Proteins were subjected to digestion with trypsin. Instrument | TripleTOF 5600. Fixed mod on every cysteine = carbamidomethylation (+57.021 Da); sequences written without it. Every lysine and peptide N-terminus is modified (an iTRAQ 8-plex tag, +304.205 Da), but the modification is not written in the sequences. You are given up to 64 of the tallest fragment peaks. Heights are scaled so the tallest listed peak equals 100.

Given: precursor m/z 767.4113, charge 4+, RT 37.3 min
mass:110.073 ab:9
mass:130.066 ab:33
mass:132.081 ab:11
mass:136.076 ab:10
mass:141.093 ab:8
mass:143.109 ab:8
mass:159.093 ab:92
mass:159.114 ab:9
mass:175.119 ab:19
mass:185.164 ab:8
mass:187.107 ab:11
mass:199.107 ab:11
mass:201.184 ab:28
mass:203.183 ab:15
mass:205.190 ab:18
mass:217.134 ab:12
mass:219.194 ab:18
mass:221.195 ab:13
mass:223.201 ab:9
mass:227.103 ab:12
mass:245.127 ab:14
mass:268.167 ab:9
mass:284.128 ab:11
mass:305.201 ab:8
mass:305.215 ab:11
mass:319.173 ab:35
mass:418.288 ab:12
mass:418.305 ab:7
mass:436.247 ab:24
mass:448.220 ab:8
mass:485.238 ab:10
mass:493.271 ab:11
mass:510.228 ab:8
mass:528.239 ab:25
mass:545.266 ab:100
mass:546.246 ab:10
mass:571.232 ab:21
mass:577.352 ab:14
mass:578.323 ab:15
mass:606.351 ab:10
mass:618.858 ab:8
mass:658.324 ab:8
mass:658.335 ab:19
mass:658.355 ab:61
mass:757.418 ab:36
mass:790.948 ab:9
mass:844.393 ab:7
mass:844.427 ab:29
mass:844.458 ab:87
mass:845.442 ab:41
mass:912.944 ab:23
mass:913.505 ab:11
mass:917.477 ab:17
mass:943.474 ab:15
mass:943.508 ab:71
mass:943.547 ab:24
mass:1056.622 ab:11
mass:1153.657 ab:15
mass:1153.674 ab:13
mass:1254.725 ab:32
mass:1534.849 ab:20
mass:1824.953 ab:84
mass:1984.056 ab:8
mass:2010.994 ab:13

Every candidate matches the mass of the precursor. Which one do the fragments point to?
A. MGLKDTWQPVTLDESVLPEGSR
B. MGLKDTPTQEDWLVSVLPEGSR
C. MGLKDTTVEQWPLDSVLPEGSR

Result: B, MGLKDTPTQEDWLVSVLPEGSR. The matched b and y ions number 13 for A, 17 for B and 13 for C.

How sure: 99%
Peak identities:
175.119: y1
319.173: y3
448.220: y4
545.266: y5
658.355: y6
757.418: y7
844.458: y8
943.508: y9
1056.622: y10
436.247: b1
493.271: b2
606.351: b3
1153.674: b5
577.352: b5^2
1254.725: b6
790.948: b9^2
1824.953: b11
245.127: y2-NH3
528.239: y5-NH3
2010.994: y18-H2O
618.858: b6-H2O^2
187.107: internal VS
199.107: internal TP
227.103: internal PE
571.232: internal PTQED
159.093: immonium W